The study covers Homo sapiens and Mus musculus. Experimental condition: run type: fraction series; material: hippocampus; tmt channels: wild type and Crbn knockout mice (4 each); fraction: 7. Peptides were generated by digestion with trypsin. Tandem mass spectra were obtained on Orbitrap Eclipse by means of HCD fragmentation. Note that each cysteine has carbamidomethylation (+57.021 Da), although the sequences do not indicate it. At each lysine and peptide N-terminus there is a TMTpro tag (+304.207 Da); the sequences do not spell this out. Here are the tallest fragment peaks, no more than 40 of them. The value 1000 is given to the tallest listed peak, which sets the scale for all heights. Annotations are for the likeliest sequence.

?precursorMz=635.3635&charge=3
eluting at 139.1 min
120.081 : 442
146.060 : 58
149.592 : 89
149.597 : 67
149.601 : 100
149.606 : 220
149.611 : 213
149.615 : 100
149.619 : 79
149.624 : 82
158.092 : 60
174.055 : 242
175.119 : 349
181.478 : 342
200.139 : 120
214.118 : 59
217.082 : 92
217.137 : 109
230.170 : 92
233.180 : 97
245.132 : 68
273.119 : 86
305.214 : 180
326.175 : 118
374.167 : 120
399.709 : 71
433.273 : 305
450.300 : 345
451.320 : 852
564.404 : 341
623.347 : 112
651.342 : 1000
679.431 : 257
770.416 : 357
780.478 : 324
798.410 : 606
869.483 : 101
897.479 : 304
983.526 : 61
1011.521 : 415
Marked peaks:
* 451.320 = y1 +K
* 564.404 = y2 +I
* 679.431 = y3 +D
* 780.478 = y4 +T
* 433.273 = b1 +Q
* 651.342 = b2 +W[Dioxidation]
* 798.410 = b3 +F
* 897.479 = b4 +V
* 1011.521 = b5 +N
* 623.347 = a2
* 770.416 = a3
* 869.483 = a4
* 983.526 = a5
* 214.118 = int(VN)
* 217.082 = int(TD)
* 120.081 = immonium F
* 305.214 = tag ion
Plausible peptides:
1) QW[Dioxidation]FVNITDIK | strong
Elemental formula: C76[13C]14H140N16[15N]4O24
Mass error: -0.7 ppm
Bond coverage: 9 of 9
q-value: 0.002
Protein: Isoleucine--tRNA ligase, mitochondrial (Iars2, Q8BIJ6)
Species: Mus musculus
Residues whose order the peaks leave open: none